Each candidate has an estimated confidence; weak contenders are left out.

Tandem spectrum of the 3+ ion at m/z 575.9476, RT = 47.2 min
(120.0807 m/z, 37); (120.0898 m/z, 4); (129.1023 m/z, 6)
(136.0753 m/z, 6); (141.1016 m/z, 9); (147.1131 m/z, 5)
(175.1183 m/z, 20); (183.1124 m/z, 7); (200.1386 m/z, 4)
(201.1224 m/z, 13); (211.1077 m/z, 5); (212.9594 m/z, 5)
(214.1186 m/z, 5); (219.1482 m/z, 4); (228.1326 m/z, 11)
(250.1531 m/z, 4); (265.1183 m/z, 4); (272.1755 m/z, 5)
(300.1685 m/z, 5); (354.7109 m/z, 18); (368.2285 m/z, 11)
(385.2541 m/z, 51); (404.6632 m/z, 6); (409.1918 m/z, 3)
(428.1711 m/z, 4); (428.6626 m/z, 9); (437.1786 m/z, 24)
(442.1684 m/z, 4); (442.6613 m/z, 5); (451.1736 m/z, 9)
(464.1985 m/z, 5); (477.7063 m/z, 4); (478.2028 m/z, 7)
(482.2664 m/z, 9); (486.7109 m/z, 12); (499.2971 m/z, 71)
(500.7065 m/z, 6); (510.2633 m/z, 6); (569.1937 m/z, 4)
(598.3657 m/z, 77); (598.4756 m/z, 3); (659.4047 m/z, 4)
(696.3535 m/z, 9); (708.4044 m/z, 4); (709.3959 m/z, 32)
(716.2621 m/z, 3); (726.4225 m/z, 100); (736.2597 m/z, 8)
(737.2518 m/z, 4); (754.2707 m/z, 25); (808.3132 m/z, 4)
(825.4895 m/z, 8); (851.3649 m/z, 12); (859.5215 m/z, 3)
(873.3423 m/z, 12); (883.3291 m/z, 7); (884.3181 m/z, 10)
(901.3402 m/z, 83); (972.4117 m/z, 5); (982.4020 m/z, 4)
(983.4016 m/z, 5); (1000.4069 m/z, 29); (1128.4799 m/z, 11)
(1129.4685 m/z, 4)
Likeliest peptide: GQNHSDDFVQVNPLR
Probability: 99%
Formula: C73H112N24O25
Calculated mass: 1724.8230 Da
Precursor error: -1.2 ppm
Assigned peaks: imm F at 120.0807; y1 at 175.1183; int(VQ-CO) at 200.1386; int(VN) at 214.1186; int(VQ) at 228.1326; y4(2+) at 250.1531; y3-NH3 at 368.2285; y3 at 385.2541; b8-H2O(2+) at 442.1684; b8-NH3(2+) at 442.6613; b8(2+) at 451.1736; y4-NH3 at 482.2664; y4 at 499.2971; b9(2+) at 500.7065; y5 at 598.3657; y6-NH3 at 709.3959; y6 at 726.4225; b7-H2O at 736.2597; b7-NH3 at 737.2518; b7 at 754.2707; y7 at 825.4895; a8 at 873.3423; b8-H2O at 883.3291; b8-NH3 at 884.3181; b8 at 901.3402; a9 at 972.4117; b9-H2O at 982.4020; b9 at 1000.4069

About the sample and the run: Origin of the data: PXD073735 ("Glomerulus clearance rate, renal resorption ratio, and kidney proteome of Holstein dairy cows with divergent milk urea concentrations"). This one is from Bos taurus. Enzyme: trypsin. Acquisition instrument: Q Exactive HF.